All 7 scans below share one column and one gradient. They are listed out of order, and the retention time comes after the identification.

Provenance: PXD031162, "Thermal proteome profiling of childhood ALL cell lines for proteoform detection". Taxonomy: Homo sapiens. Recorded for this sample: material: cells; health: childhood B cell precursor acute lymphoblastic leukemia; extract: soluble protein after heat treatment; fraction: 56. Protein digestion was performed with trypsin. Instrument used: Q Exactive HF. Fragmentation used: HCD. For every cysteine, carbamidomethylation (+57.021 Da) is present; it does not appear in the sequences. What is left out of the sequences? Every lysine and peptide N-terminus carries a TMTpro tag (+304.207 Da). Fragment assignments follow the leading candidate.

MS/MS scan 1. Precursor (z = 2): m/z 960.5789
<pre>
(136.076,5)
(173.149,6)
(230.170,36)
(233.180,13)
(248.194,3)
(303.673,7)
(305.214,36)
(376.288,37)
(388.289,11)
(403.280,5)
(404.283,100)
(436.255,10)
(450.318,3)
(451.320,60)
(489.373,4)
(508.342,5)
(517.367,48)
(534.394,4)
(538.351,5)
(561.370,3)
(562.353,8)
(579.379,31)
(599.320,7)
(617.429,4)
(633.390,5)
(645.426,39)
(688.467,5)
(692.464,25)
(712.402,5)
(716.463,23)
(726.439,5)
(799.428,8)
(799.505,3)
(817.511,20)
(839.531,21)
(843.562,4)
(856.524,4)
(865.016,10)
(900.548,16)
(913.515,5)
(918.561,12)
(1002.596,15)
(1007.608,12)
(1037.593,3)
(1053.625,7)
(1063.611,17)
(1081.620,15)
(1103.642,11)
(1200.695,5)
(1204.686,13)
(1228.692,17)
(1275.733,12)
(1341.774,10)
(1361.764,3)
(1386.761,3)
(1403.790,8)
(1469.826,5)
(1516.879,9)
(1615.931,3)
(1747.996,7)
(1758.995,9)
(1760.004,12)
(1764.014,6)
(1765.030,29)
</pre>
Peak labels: 404.283 b1 | 451.320 y1 | 517.367 b2 | 645.426 b3 | 376.288 a1 | 305.214 intact tag | 579.379 y2 | 692.464 y3 | 716.463 b4 | 839.531 y4 | 817.511 b5 | 1228.692 b8 | 1063.611 b7-H2O | 900.548 b6-H2O | 1002.596 y5 | 1081.620 b7 | 1204.686 y7 | 1275.733 y8 | 918.561 b6 | 1103.642 y6 | 1341.774 b9 | 1516.879 y10 | 1403.790 y9 | 562.353 y2-NH3 | 1053.625 a7 | 1469.826 b10 | 136.076 imm. Y | 1200.695 a8 | 688.467 a4 | 617.429 a3 | 489.373 a2 | 561.370 y2-H2O | 1386.761 y9-NH3 | 799.505 b5-H2O
Candidate: VIQATTYFLQK (firm, 99%)
Elution time: 50.3 minutes

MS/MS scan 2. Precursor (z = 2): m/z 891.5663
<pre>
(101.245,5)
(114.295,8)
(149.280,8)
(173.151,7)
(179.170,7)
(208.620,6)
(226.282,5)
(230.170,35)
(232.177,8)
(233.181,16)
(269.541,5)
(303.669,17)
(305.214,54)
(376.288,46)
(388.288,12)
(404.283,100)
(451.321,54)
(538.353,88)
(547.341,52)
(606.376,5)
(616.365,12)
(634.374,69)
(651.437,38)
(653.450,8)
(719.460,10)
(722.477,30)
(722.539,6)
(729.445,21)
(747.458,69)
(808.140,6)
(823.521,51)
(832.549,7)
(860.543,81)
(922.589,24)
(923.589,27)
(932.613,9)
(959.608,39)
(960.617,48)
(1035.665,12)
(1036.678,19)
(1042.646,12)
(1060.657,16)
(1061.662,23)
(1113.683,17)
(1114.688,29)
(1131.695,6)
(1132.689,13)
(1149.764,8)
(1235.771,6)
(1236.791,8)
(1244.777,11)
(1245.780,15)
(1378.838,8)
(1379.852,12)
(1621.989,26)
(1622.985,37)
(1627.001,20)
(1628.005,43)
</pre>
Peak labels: 404.283 b1 | 538.353 y2 | 860.543 b5 | 747.458 b4 | 634.374 b3 | 305.214 intact tag | 451.321 y1 | 547.341 b2 | 823.521 y5 | 376.288 a1 | 959.608 b6 | 651.437 y3 | 722.477 y4 | 923.589 y6 13C | 922.589 y6 | 729.445 b4-H2O | 1113.683 b8-H2O | 1060.657 b7 | 1245.780 b9 13C | 1379.852 y10 13C | 616.365 b3-H2O | 1035.665 y7 | 1042.646 b7-H2O | 1244.777 b9 | 719.460 a4 | 1378.838 y10 | 832.549 a5 | 1131.695 b8 | 606.376 a3
Candidate: VE(me)SLLVTAISK (good, 90%)
Elution time: 55.8 minutes

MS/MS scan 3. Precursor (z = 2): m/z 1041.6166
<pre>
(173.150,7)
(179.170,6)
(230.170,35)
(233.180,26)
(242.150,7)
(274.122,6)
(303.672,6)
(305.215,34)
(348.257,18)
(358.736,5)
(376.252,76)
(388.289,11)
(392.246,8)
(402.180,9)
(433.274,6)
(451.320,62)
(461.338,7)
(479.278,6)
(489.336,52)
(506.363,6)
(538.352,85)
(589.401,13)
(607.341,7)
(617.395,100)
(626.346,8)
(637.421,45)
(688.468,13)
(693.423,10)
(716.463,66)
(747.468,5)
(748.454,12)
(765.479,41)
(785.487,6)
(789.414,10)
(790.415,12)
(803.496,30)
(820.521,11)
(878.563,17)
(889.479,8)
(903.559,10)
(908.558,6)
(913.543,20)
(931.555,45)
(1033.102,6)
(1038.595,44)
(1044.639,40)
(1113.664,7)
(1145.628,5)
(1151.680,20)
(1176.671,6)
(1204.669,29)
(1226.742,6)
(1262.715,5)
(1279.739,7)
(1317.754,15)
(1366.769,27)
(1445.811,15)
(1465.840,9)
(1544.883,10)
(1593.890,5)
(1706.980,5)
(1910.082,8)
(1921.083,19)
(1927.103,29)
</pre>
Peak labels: 617.395 b3 | 538.352 y2 | 376.252 b1 | 716.463 b4 | 451.320 y1 | 489.336 b2 | 637.421 y3 | 931.555 b6 | 1038.595 y6 | 765.479 y4 | 1044.639 b7 | 305.215 intact tag | 803.496 b5 | 1204.669 b8 | 1366.769 y9 | 913.543 b6-H2O | 1151.680 y7 | 348.257 a1 | 878.563 y5 | 1317.754 b9 | 1445.811 b10 | 589.401 a3 | 688.468 a4 | 748.454 y4-NH3 | 903.559 a6 | 1544.883 b11 | 1465.840 y10 | 402.180 internal QIC | 242.150 internal LQ | 1279.739 y8 | 461.338 a2 | 1033.102 prec-NH3²⁺ | 274.122 internal IC | 1176.671 a8 | 785.487 b5-H2O | 1706.980 y12 | 747.468 y4-H2O | 1593.890 y11 | 1262.715 y8-NH3
Candidate: ALQVSQICIQVSK (firm, 99%)
Elution time: 45.4 minutes

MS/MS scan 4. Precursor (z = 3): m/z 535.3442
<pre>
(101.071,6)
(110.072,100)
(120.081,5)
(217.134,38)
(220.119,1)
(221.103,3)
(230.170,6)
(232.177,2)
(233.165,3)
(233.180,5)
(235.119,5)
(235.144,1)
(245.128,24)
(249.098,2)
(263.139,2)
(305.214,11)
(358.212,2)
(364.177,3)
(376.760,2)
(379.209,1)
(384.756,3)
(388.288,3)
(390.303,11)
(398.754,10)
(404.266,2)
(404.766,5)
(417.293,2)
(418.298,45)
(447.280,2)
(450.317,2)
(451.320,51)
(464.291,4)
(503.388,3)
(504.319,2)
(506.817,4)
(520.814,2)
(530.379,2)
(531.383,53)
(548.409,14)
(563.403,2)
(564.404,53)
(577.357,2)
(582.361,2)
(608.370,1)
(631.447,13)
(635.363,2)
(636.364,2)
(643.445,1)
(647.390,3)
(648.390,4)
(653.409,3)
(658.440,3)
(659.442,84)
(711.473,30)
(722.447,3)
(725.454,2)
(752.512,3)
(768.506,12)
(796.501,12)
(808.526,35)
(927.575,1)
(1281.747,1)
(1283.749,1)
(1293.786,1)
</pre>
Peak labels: 110.072 imm. H | 659.442 b3 | 564.404 y2 | 531.383 b2 | 451.320 y1 | 418.298 b1 | 217.134 internal PF-CO | 808.526 y4 | 711.473 y3 | 245.128 internal PF | 631.447 a3 | 796.501 b4 | 768.506 a4 | 390.303 a1 | 305.214 intact tag | 398.754 b4²⁺ | 101.071 imm. Q | 404.766 y4²⁺ | 235.119 internal HP | 120.081 imm. F | 503.388 a2 | 520.814 b6²⁺ | 358.212 internal PFL | 447.280 b5²⁺ | 577.357 b7²⁺ | 379.209 internal LQH
Candidate: LLQHPFLK (good, 90%); else LLQHPFIK (speculative, 10%)
Elution time: 39.0 minutes

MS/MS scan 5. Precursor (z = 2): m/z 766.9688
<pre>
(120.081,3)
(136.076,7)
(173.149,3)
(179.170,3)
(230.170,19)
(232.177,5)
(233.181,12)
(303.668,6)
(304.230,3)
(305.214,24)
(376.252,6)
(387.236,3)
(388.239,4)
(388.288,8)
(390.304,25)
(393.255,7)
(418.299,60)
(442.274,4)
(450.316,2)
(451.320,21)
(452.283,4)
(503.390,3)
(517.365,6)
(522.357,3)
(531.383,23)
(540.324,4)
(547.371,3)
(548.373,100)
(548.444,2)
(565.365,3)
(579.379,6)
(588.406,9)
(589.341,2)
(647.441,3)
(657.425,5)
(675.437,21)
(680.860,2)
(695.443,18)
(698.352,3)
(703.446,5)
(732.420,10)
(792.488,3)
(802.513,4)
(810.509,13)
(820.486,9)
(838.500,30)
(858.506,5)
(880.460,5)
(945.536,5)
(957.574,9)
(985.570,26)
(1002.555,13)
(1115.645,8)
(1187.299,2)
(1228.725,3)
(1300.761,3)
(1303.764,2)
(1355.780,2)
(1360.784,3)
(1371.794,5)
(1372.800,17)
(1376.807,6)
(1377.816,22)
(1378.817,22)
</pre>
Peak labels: 548.373 y2 | 418.299 b1 | 838.500 b5 | 985.570 b6 | 390.304 a1 | 305.214 intact tag | 531.383 b2 | 451.320 y1 | 675.437 b4 | 695.443 y3 | 810.509 a5 | 1002.555 y6 | 588.406 b3 | 820.486 b5-H2O | 957.574 a6 | 1115.645 y7 | 136.076 imm. Y | 945.536 y5 | 657.425 b4-H2O | 858.506 y4 | 647.441 a4 | 120.081 imm. F | 503.390 a2
Candidate: LLGSYFPK (firm, 99%)
Elution time: 47.7 minutes

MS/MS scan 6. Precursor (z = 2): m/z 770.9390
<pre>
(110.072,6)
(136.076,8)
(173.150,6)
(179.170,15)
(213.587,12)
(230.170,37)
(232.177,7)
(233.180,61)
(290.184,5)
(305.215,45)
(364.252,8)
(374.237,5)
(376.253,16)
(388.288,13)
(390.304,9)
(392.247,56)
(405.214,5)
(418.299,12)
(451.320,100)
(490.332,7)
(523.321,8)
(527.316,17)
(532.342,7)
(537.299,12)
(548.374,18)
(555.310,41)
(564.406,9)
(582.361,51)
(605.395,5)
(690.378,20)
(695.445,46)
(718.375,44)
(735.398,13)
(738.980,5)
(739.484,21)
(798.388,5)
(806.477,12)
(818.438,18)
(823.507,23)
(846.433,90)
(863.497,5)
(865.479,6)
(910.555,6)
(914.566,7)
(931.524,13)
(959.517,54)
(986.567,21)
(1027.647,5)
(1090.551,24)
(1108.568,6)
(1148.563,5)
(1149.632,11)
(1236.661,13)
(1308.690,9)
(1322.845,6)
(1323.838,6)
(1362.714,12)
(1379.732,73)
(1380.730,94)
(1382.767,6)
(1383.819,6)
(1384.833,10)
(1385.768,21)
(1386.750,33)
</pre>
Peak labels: 451.320 y1 | 846.433 b4 | 392.247 b1 | 959.517 b5 | 582.361 y2 | 695.445 y3 | 305.215 intact tag | 718.375 b3 | 555.310 b2 | 1090.551 b6 | 823.507 y4 | 986.567 y5 | 690.378 a3 | 818.438 a4 | 527.316 a2 | 931.524 a5 | 806.477 y4-NH3 | 537.299 b2-H2O | 1149.632 y6 | 136.076 imm. Y | 364.252 a1 | 405.214 internal YQL
Candidate: SYYQLMK (firm, 99%)
Elution time: 38.6 minutes

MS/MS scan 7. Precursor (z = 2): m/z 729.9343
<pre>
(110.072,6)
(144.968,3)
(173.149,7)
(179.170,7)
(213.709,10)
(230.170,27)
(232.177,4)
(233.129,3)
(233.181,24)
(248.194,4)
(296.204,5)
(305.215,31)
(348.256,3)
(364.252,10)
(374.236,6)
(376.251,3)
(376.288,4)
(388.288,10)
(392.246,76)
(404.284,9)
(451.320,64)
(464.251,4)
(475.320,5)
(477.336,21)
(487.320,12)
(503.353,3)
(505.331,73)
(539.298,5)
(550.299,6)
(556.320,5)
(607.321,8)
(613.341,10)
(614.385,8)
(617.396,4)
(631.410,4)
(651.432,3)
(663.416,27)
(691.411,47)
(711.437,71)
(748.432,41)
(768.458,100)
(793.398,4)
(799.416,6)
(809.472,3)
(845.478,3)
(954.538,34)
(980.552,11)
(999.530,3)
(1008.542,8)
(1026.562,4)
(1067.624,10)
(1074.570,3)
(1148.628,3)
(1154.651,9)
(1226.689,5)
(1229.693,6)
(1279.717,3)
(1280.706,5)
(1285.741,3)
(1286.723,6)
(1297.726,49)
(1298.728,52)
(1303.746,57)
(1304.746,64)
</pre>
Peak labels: 768.458 y4 | 392.246 b1 | 505.331 b2 | 711.437 y3 | 451.320 y1 | 691.411 b3 | 748.432 b4 | 954.538 y5 | 305.215 intact tag | 663.416 a3 | 477.336 a2 | 487.320 b2-H2O | 980.552 a6 | 364.252 a1 | 1067.624 y6 | 1008.542 b6 | 614.385 y2 | 845.478 b5
Candidate: SLWGPYK (firm, 99%)
Elution time: 41.2 minutes